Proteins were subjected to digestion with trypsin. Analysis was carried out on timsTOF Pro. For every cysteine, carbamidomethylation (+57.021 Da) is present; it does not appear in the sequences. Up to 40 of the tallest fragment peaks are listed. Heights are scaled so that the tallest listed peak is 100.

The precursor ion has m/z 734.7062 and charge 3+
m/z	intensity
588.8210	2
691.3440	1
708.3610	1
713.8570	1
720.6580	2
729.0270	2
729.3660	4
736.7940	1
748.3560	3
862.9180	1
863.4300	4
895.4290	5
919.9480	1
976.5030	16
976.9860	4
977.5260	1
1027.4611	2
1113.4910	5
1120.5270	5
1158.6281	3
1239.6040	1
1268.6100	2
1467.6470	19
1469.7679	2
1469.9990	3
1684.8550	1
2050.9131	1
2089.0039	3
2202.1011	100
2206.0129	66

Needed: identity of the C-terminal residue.
Residue: arginine (R).

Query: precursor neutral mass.
2201.097 Da, found by subtracting 1.00728 from the m/z and multiplying the difference by 3.

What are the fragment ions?
691.3440 y6 | 748.3560 y7 | 895.4290 y8 | 1113.4910 y10 | 862.9180 y15^2 | 2089.0039 y18 | 863.4300 b7 | 976.5030 b8 | 588.8210 b10^2 | 1158.6281 b10-H2O | 729.0270 p-NH3^3 | 2202.1011 p | 729.3660 p-NH3^3 M+1

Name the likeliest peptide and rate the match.
LHNIEQQLLSMFGDTDGKR
Certainty: firm

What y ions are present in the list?
y6, y7, y8, y10, y15 and y18.

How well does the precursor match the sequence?
Expected m/z 734.7039; deviation +3.1 ppm.